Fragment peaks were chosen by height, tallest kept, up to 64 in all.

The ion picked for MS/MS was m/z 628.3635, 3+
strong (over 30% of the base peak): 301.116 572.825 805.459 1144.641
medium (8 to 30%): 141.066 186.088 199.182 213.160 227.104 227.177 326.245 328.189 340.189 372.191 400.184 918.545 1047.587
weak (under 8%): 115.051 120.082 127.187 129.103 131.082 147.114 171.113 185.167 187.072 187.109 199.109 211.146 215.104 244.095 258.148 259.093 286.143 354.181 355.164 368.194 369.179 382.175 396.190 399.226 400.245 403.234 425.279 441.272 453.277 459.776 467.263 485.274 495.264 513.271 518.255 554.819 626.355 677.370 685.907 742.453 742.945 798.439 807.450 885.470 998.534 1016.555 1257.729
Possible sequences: {"GGADVILIPEIPYRIEK": "99%"}
PTMs: none | Elemental formula: C87H143N21O25 | Calculated monoisotopic mass: 1882.0564 Da | Mass error: +6.5 ppm | Share of listed intensity explained: 87% | Bond coverage: 11 of 16 | Protein: ATP-dependent 6-phosphofructokinase (pfkA, A0A1M6DFJ2) | Location: 202-218
Fragment assignments:
b2: 115.051
y1-H2O: 129.103
y1: 147.114
int VI-CO: 185.167
b3: 186.088
int AD: 187.072
int DV-CO: 187.109
int PE-CO: 199.109
int IL-CO: 199.182
int IP: 211.146
int VI: 213.160
int DV: 215.104
int PE: 227.104
int IL: 227.177
int GAD: 244.095
y2-H2O: 258.148
int ADV: 286.143
b4: 301.116
int VIL: 326.245
int DVI: 328.189
int IPE: 340.189
a5: 372.191
b5-H2O: 382.175
int ADVI: 399.226
b5: 400.184
y6^2: 403.234
int DVIL: 441.272
y7^2: 459.776
a6: 485.274
b6-H2O: 495.264
b6: 513.271
y9^2: 572.825
b7: 626.355
y11^2: 685.907
y12^2: 742.453
y6: 805.459
y7: 918.545
y8: 1047.587
y9: 1144.641
y10: 1257.729

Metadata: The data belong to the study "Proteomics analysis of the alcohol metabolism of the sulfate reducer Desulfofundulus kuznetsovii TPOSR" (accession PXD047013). Material from Desulfofundulus sp. TPOSR was analysed. Conditions of this sample: strain: TPOSR (DSM 110707); genome: GCF_011393055.1; material: cells; treatment: methanol (20 mM) as electron donor; time: mid-exponential phase. Protein cleavage by trypsin. The fragmentation method was HCD, and the measurements were made on Orbitrap Exploris 480.